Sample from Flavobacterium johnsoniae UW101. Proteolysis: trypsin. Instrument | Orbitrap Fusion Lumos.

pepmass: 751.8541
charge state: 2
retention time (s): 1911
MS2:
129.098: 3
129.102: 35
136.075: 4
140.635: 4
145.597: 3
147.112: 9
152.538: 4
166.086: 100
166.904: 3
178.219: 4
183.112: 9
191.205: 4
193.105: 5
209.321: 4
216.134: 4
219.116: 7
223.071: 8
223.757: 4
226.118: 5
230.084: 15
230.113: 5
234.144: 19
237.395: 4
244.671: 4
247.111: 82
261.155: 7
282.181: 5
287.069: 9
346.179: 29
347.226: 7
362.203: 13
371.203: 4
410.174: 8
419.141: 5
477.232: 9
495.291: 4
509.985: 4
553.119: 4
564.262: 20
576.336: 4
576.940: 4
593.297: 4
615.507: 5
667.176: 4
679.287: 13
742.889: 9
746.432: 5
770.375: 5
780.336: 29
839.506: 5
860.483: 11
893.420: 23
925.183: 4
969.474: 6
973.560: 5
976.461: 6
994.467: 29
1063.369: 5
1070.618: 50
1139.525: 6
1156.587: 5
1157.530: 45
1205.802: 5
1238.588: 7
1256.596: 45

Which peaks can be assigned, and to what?
- 129.10: y1-H2O
- 136.08: immonium Y
- 147.11: y1
- 183.11: b2-CH4SO
- 219.12: a2
- 247.11: b2
- 261.16: y2
- 282.18: b3-CH4SO
- 346.18: b3
- 362.20: y3
- 410.17: int(M(ox)VY)
- 419.14: int(TDSD)
- 477.23: y4
- 564.26: y5
- 679.29: y6
- 780.34: y7
- 893.42: y8
- 976.46: y9-H2O
- 994.47: y9
- 1139.53: y10-H2O
- 1157.53: y10
- 1238.59: y11-H2O
- 1256.60: y11

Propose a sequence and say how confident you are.
#1 VM(ox)VYTLTDSDTNK	0.99

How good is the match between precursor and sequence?
Using the theoretical m/z of 751.8558, one obtains an error of -2.2 ppm.